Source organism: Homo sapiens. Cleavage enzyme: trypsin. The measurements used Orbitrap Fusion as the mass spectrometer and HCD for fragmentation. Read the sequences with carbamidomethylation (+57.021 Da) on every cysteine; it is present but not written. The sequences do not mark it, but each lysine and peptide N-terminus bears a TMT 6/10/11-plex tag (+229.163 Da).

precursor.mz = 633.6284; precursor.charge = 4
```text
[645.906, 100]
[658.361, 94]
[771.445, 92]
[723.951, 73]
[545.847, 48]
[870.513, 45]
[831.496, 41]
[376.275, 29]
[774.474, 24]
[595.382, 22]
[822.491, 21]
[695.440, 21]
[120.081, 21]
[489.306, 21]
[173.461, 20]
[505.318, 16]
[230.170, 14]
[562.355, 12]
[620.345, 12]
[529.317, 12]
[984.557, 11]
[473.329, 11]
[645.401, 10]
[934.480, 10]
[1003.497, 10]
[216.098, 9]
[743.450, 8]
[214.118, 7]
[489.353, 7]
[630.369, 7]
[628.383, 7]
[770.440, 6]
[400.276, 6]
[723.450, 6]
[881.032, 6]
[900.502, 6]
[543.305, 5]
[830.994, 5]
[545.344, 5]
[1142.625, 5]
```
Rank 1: AVEEIVNTGVTVIKDEK
Certainty: high
Next best: none
Modifications: only the fixed ones
Formula: C104[13C]12H198N23[15N]3O35
Monoisotopic mass: 2530.4827 Da
Precursor mass error: +0.7 ppm
Share of listed intensity explained: 84%
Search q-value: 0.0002
Protein: Uncharacterized protein C6orf163 (C6orf163, Q5TEZ5)
Species: Homo sapiens
Measured neutral mass: 2530.484 Da
Marked peaks:
y1: 376.275
y2: 505.318
y3: 620.345
y4^2: 489.306
y5^2: 545.847
y6^2: 595.382
y7^2: 645.906
y8^2: 695.440
y9^2: 723.951
y10^2: 774.474
y11^2: 831.496
y12^2: 881.032
b2: 400.276
b3: 529.317
b4: 658.361
b5: 771.445
b6: 870.513
b7: 984.557
b9: 1142.625
y11-H2O^2: 822.491
a4: 630.369
a5: 743.450
internal VN: 214.118
internal NT: 216.098
whole tag: 230.170